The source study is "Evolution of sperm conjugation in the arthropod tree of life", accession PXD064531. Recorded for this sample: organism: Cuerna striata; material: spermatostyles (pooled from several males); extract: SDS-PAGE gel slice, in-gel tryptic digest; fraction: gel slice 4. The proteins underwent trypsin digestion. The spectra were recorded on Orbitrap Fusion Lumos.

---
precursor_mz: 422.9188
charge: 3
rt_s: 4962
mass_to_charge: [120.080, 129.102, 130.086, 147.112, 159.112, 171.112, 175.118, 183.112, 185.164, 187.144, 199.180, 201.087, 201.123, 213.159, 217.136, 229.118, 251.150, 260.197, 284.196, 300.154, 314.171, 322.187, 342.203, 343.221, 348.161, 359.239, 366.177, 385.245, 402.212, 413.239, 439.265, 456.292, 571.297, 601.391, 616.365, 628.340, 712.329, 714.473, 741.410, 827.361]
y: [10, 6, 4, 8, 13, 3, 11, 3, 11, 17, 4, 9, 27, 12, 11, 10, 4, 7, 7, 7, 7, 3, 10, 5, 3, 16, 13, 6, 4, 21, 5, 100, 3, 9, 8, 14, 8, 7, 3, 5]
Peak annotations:
  171.112 internal VA
  175.118 y1
  185.164 a2
  201.087 internal AE
  213.159 b2
  284.196 b3
  300.154 internal VAE
  314.171 internal AEI
  359.239 y3
  385.245 a4
  413.239 b4
  439.265 y4-NH3
  456.292 y4
  628.340 y6
Proposed peptides:
1) IVAEILGDPALR - 99%
Mods: none
Intensity explained: 53%
Cleavages seen: 7 of 11
Measured neutral mass: 1265.735 Da